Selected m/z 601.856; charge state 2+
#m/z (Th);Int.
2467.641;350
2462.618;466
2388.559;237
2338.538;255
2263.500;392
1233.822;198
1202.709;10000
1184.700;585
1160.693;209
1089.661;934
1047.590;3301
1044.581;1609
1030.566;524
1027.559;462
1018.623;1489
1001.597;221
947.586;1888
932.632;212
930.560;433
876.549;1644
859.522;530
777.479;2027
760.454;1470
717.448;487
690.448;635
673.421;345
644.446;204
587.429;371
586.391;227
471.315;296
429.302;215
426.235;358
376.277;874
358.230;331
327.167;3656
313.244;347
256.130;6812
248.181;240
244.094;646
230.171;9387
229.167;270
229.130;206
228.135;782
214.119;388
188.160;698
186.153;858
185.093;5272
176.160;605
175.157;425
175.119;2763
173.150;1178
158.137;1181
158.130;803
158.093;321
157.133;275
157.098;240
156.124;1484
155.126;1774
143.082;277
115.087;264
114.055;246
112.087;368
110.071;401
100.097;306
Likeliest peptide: (ac)-AAAAVSSAK(tmt)R, near certain
Modified residues: acetylation on the N-terminus and a TMT 6/10/11-plex tag on K9 | Elemental formula: C48[13C]4H92N15[15N]O16 | Monoisotopic mass: 1201.6982 Da | Backbone bonds with an ion: 7 of 9 | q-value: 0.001 | Protein match: 5-formyltetrahydrofolate cyclo-ligase (MTHFS, P49914) | Residues: 2-11 | Protein's organism: Homo sapiens | Measured neutral mass: 1201.697 Da | Order not shown by the fragments: S7-K9
Interpreted peaks: {"112.087": "R-NH3 immonium", "114.055": "b1", "115.087": "AA-CO internal", "143.082": "AA internal", "157.098": "a2", "158.093": "y1-NH3", "175.119": "y1", "185.093": "b2", "214.119": "AAA internal", "228.135": "a3", "230.171": "cleaved tag", "256.130": "b3", "327.167": "b4", "426.235": "b5", "429.302": "AK(tmt) internal", "586.391": "y3-NH3", "673.421": "y4-NH3", "690.448": "y4", "760.454": "y5-NH3", "777.479": "y5", "859.522": "y6-NH3", "876.549": "y6", "930.560": "y7-NH3", "947.586": "y7", "1001.597": "y8-NH3", "1018.623": "y8", "1089.661": "y9", "1202.709": "parent"}

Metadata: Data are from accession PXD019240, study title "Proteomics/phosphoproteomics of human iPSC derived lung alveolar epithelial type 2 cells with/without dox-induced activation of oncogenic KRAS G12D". Sample organism: Homo sapiens. Recorded for this sample: strain: iPSC line with NKX2-1 GFP and SFTPC tdTomato reporters; material: iPSC-derived alveolar epithelial type 2 cells; genotype: doxycycline-inducible KRAS G12D in AAVS1; extract: whole proteome; tmt mix: doxycycline vs vehicle. Cleavage enzyme: trypsin. The instrument used was Q Exactive HF-X. These are deconvoluted peaks, so an ion of higher charge, the precursor included, can appear at its 1+ m/z.